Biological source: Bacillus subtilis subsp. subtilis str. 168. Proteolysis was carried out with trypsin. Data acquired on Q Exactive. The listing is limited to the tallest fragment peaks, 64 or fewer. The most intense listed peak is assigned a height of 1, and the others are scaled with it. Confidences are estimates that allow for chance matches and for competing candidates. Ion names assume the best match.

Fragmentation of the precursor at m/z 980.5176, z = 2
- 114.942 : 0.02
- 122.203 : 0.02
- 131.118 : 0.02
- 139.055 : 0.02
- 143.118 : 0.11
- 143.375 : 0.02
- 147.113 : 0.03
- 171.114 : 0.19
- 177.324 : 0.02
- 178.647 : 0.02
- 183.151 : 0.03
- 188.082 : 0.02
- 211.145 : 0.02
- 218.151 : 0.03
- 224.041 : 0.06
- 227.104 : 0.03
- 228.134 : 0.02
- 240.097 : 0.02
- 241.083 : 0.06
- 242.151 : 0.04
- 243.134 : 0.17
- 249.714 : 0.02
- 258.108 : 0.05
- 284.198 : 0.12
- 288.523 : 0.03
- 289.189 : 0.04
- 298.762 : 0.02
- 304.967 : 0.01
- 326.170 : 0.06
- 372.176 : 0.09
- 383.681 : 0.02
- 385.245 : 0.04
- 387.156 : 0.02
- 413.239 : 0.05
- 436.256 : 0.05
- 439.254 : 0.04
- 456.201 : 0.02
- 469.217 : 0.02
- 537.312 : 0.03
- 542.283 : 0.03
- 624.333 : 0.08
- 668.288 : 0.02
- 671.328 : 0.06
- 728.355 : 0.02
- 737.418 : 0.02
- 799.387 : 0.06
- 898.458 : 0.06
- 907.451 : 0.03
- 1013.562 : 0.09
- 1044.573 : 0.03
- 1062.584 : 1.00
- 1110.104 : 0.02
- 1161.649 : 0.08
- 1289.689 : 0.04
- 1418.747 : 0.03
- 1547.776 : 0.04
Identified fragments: 147.113 y(1)+, 218.151 y(2)+, 289.189 y(3)+, 436.256 y(4)+, 537.312 y(5)+, 624.333 y(6)+, 737.418 y(7)+, 1062.584 y(10)+, 1161.649 y(11)+, 1289.689 y(12)+, 1418.747 y(13)+, 1547.776 y(14)+, 171.114 b(2)+, 284.198 b(3)+, 413.239 b(4)+, 542.283 b(5)+, 671.328 b(6)+, 799.387 b(7)+, 898.458 b(8)+, 1044.573 y(10)-H2O+, 143.118 a(2)+, 385.245 a(4)+, 227.104 int PE, 228.134 int QV, 240.097 int EQ-H2O, 243.134 int LE, 258.108 int EQ, 326.170 int VPE, 372.176 int LEE, 439.254 int PEVL
Best hit: AVLEEEQVPEVLSTFAAK - 99%
Modifications: none | Molecular formula: C88H142N20O30 | Monoisotopic mass: 1959.0201 Da | Mass error: +0.3 ppm | Protein match: Glutamate--tRNA ligase (gltX, P22250) | Taxon: Bacillus subtilis | Precursor neutral mass: 1959.021 Da | Residues the ladder does not order: A1-V2, P9-V11